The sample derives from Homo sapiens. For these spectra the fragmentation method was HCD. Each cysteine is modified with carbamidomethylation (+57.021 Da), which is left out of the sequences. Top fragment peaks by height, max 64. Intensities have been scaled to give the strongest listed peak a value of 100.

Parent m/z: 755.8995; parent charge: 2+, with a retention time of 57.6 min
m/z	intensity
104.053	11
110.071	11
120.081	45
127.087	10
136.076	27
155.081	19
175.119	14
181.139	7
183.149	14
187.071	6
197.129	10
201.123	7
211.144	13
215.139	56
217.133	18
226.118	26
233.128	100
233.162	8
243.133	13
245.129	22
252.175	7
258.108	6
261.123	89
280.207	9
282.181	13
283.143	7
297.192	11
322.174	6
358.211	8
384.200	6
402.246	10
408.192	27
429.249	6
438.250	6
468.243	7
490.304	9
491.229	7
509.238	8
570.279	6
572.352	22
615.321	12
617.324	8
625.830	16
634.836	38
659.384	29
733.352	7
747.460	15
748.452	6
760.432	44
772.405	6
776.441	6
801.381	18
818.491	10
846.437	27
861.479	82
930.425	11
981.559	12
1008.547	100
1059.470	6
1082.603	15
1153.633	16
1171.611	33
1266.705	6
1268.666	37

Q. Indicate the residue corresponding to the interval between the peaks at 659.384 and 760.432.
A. That is a gap of 101.048, so it matches threonine (T) (residue mass 101.048).

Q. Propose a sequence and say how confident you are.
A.
#1 EIPYFTTSGIQVR (confidence 99%)

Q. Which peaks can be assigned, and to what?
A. F immonium 120.081 | Y immonium 136.076 | y1 175.119 | int IP-CO 183.149 | int IP 211.144 | a2 215.139 | int PY-CO 233.128 | b2 243.133 | int PY 261.123 | b3-H2O 322.174 | y3 402.246 | int PYF 408.192 | int PYFT 509.238 | y5 572.352 | y11-H2O^2 625.830 | y11^2 634.836 | y6 659.384 | b6-H2O 733.352 | y7 760.432 | y8 861.479 | y9 1008.547 | y10 1171.611 | y11 1268.666

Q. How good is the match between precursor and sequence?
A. The error is +1.1 ppm, given a calculated m/z of 755.8986.

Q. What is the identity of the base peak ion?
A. Ion y9 is the peak at m/z 1008.547: the last 9 residues (FTTSGIQVR), charge 1+.

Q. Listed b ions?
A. b2.